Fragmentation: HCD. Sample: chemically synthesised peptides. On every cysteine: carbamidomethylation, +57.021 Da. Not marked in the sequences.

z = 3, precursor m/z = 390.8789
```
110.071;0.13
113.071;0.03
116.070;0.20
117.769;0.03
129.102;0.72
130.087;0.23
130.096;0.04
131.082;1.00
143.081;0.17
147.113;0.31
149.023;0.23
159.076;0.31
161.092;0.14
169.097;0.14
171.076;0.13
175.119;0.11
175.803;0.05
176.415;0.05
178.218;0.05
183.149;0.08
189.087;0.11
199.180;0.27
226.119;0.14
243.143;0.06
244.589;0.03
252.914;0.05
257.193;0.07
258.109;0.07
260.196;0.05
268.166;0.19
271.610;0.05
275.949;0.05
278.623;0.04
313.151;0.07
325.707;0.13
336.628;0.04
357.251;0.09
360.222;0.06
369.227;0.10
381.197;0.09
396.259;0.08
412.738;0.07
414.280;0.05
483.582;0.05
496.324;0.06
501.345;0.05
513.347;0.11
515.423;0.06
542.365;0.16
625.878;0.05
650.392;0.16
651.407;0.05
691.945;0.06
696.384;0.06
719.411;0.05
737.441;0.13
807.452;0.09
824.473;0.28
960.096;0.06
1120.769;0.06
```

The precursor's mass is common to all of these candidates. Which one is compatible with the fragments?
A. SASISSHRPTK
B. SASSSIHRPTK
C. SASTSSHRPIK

Final answer: C, SASTSSHRPIK. Matched b and y ions by option: 2 for A, 2 for B and 10 for C.

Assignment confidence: very high
Annotation: 147.113 is y1 | 260.196 is y2 | 357.251 is y3 | 513.347 is y4 | 325.707 is y5++ | 737.441 is y6 | 369.227 is y6++ | 824.473 is y7 | 412.738 is y7++ | 159.076 is b2 | 129.102 is y1-H2O | 130.087 is y1-NH3 | 496.324 is y4-NH3 | 360.222 is y6-H2O++ | 807.452 is y7-NH3 | 131.082 is a2 | 161.092 is internal ST-CO | 171.076 is internal ST-H2O | 189.087 is internal ST | 381.197 is internal SHR | 110.071 is immonium H